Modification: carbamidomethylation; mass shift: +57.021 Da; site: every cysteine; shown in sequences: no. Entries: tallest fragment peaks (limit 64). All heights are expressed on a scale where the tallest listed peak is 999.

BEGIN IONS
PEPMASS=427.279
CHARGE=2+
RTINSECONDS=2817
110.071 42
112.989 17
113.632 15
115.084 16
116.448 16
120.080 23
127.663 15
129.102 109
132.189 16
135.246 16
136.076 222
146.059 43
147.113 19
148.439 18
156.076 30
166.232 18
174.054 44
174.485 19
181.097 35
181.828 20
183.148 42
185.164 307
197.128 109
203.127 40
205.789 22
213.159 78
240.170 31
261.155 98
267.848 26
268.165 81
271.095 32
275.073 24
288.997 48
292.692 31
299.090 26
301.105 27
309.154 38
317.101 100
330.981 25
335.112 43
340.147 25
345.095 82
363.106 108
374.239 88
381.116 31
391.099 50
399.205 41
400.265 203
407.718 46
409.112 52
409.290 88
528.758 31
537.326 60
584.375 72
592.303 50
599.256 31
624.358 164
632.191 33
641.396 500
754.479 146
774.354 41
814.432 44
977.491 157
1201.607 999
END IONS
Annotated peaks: 147.11 (y1); 261.16 (y2); 374.24 (y3); 584.38 (y5); 292.69 (y5++); 641.40 (y6); 754.48 (y7); 213.16 (b2); 129.10 (y1-H2O); 185.16 (a2); 268.17 (internal LGP)
Proposed peptide: VLGPIINK, 0.99
Chemical formula: C40H72N10O10; Monoisotopic mass: 852.5433 Da; Explained intensity: 30%; Bonds covered: 6 of 7; Order not fixed by the main ion series: P4-I5

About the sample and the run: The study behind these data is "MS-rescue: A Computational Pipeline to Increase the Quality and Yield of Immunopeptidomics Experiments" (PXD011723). Biological source: Homo sapiens. The sample: strain: Jurkat; material: cells; health: T-cell acute lymphoblastic leukemia; treatment: lysis with sodium deoxycholate; dose: 0.25% (w/v); extract: HLA class I immunoprecipitation (W6/32); fraction: pooled even fractions. Sample preparation did not include digestion with a protease. The data come from Orbitrap Fusion Lumos.